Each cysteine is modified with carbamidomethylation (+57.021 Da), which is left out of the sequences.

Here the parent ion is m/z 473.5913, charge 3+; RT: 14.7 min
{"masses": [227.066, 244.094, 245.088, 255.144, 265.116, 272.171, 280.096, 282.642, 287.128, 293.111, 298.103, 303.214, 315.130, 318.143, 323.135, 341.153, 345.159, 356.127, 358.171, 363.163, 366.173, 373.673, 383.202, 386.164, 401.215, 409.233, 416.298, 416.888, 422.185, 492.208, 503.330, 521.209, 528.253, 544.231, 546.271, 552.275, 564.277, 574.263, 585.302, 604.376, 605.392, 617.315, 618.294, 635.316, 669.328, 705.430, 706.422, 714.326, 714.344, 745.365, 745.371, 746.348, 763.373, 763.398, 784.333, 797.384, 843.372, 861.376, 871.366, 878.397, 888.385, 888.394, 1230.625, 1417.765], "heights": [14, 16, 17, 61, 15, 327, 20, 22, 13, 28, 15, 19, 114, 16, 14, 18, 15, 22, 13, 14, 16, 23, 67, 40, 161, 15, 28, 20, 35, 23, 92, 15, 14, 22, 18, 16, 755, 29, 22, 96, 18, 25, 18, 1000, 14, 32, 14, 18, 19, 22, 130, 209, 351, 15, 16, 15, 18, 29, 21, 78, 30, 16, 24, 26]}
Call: GLKGDNETTSLKR
Chance of being right: 0.90
Modifications: none
Error: -0.3 ppm
Explained intensity: 8%
Protein: ATP-dependent helicase, dinG family (CCNA_02118, A0A0H3C881)
Neutral mass: 1417.752 Da
Residues the ladder does not order: G1-L2, K3-N6, K12-R13
Annotation:
y5 604.38
y4 503.33
y6 705.43
y3 416.30
b6 585.30
y11+++ 416.89
y2 303.21
b7 714.34
y10-NH3++ 552.28
b8-H2O 797.38

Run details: Derived from Caulobacter vibrioides NA1000. Conditions of this sample: strain: NA1000; material: whole cells. Protein digestion was performed with trypsin. Acquisition was done on timsTOF Pro.